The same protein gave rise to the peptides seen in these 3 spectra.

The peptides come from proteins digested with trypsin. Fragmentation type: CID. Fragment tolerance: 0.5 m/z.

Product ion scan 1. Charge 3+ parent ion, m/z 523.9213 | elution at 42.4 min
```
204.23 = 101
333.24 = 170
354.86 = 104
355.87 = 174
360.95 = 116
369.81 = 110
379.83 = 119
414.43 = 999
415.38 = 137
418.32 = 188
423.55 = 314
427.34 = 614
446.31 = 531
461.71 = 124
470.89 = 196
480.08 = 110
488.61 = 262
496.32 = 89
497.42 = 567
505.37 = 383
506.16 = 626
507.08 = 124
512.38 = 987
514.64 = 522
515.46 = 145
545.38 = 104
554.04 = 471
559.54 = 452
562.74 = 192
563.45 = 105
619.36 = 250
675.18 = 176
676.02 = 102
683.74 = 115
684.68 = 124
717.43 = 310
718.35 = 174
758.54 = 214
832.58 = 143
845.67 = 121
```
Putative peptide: NSGHDNLDSALLEGK 99%
Explained peaks: 204.23: y(2), 333.24: y(3), 446.31: y(4), 559.54: y(5), 717.43: y(7), 832.58: y(8), 369.81: b(7)++, 427.34: b(8)++, 470.89: b(9)++, 506.16: b(10)++, 562.74: b(11)++, 619.36: b(12)++, 683.74: b(13)++, 360.95: b(7)-H2O++, 418.32: b(8)-H2O++, 461.71: b(9)-H2O++, 497.42: b(10)-H2O++, 554.04: b(11)-H2O++, 718.35: y(7) isotope

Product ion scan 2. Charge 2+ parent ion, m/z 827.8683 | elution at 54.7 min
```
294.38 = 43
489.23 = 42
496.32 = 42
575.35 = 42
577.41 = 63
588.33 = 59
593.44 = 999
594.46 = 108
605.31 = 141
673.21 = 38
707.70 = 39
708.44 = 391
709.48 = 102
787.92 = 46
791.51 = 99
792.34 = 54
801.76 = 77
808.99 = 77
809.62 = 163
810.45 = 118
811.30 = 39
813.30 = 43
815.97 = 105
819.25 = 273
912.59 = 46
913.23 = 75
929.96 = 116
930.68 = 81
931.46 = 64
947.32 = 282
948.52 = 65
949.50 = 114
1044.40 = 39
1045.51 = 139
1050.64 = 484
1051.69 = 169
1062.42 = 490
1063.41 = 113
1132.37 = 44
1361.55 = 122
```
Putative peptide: M(+15.99)NEDVTQLDPSDFK 99%
Explained peaks: 294.38: y(2), 496.32: y(4), 593.44: y(5), 708.44: y(6), 949.50: y(8), 1050.64: y(9), 605.31: b(5), 947.32: b(8), 1062.42: b(9), 1361.55: b(12), 489.23: b(4)-NH3, 588.33: b(5)-NH3, 1044.40: b(9)-H2O, 1045.51: b(9)-NH3, 577.41: a(5), 819.25: parent-H2O++, 594.46: y(5) isotope, 709.48: y(6) isotope, 1051.69: y(9) isotope, 1063.41: b(9) isotope

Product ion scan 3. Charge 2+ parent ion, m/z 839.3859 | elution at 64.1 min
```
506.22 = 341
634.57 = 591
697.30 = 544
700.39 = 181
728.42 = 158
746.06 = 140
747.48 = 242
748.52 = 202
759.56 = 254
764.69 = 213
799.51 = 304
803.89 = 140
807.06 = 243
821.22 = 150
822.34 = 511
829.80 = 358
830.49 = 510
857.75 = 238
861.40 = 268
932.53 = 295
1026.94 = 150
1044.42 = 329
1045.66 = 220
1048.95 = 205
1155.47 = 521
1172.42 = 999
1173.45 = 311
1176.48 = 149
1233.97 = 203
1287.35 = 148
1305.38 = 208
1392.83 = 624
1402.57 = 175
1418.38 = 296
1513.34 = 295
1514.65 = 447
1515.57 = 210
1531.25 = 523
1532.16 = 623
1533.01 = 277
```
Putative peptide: DAVSEEDANLQDMIK 99%
Explained peaks: 506.22: y(4), 634.57: y(5), 747.48: y(6), 861.40: y(7), 932.53: y(8), 1176.48: y(10), 1305.38: y(11), 1392.83: y(12), 697.30: y(12)++, 746.06: b(7), 1044.42: b(10), 1172.42: b(11), 1287.35: b(12), 1418.38: b(13), 728.42: b(7)-H2O, 1155.47: b(11)-NH3, 1514.65: b(14)-NH3, 830.49: parent-H2O++, 1173.45: b(11) isotope, 1515.57: b(14)-NH3 isotope

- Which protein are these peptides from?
  Beta-glucosidase (SAMN02745229_00733, A0A1M5U735, Butyrivibrio fibrisolvens).

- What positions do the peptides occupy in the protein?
  NSGHDNLDSALLEGK (742-756), DAVSEEDANLQDMIK (795-809), MNEDVTQLDPSDFK (812-825).

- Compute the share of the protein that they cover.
  The sequence coverage is 44 of 935 residues, equal to 5%.